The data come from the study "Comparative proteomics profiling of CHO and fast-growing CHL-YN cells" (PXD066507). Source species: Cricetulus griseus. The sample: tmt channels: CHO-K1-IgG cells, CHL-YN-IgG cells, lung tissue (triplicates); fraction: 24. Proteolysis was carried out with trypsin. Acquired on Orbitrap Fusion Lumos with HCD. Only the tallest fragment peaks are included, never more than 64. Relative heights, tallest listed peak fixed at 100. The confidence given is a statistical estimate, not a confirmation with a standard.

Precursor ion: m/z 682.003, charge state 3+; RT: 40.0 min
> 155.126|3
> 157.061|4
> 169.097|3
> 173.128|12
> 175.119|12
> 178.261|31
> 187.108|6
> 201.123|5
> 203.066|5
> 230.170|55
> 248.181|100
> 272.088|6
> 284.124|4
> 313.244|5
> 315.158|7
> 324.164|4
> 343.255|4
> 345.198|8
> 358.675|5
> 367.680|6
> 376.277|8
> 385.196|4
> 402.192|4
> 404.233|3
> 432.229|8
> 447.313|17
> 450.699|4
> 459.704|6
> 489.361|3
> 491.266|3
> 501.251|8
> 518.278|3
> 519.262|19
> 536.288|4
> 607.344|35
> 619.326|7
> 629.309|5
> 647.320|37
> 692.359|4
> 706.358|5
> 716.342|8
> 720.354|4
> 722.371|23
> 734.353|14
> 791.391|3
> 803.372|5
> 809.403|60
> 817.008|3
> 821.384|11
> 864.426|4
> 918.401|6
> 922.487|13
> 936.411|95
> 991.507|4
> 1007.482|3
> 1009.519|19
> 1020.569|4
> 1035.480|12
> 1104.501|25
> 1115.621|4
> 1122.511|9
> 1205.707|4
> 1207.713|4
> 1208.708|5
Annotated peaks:
internal VS-H2O: 169.10
internal SL-CO: 173.13
internal VS: 187.11
internal SL: 201.12
internal SD: 203.07
cleaved tag: 230.17
b1: 345.20
a2: 404.23
b2: 432.23
y2: 447.31
a3: 491.27
b3-H2O: 501.25
b3: 519.26
y3: 607.34
a4: 619.33
b4-H2O: 629.31
b4: 647.32
a5: 706.36
b5-H2O: 716.34
internal SDC(cam)K(tmt): 720.35
y4: 722.37
b5: 734.35
y5-H2O: 791.39
b6-H2O: 803.37
y5: 809.40
b6: 821.38
b7-H2O: 918.40
y6: 922.49
b7: 936.41
y7-H2O: 991.51
a8: 1007.48
y7: 1009.52
b8: 1035.48
b9-H2O: 1104.50
b9: 1122.51
Interpretation: (tmt)-DSSQSSDVSLSDC(cam)K(tmt)A, probability 99%
Share of listed intensity explained: 68%; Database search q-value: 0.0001; Residues whose order the peaks leave open: K14-A15